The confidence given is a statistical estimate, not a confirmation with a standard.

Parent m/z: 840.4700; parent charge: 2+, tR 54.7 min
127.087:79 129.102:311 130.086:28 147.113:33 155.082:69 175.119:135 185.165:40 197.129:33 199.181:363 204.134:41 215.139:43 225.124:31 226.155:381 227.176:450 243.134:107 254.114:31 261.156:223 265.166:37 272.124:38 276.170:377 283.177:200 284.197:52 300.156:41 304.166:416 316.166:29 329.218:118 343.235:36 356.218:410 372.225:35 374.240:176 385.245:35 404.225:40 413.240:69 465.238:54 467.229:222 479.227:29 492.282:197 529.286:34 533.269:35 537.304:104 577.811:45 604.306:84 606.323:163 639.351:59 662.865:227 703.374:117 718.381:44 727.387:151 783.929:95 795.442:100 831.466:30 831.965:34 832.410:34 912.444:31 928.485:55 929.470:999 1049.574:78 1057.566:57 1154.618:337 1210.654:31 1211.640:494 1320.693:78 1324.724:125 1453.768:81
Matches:
1. LLELGPKPEVAQ[Deamidated]QTR - 0.85
2. LLELGPKPEVAQQ[Deamidated]TR - 0.15
These differ only in where the modification sits.
PTMs: deamidation on Q12
Calculated mass: 1678.9254 Da
Error: +0.0 ppm
Intensity explained: 69%
From protein: Coatomer subunit alpha (COPA, P53621)
Ion assignments (top candidate): y8 = 929.470; y11 = 1211.640; b2 = 227.176; b3 = 356.218; internal PK = 226.155; y2 = 276.170; a2 = 199.181; y10 = 1154.618; y12++ = 662.865; internal GPK = 283.177; y11++ = 606.323; y13++ = 727.387; y1 = 175.119; y12 = 1324.724; y6 = 703.374; internal LE = 243.134; y14++ = 783.929; y5 = 604.306; y13 = 1453.768; internal GP-CO = 127.087; internal GP = 155.082; internal LELG = 413.240; y9 = 1057.566; y8++ = 465.238; y10++ = 577.811; y13-H2O++ = 718.381; internal LE-CO = 215.139; internal ELG = 300.156; y3 = 404.225; y4 = 533.269; y7 = 832.410; p-NH3++ = 831.965; y9++ = 529.286; internal LE-H2O = 225.124; y8-NH3 = 912.444; p-H2O++ = 831.466

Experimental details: The specimen is from Homo sapiens. Conditions of this sample: clinical group: histologically normal; time: fetal; material: brain; extract: basic reversed-phase peptide fractionation; method: basic reversed-phase fractionation, LTQ Orbitrap Elite; fraction: 16. Digestion: trypsin. How were the ions fragmented? By HCD.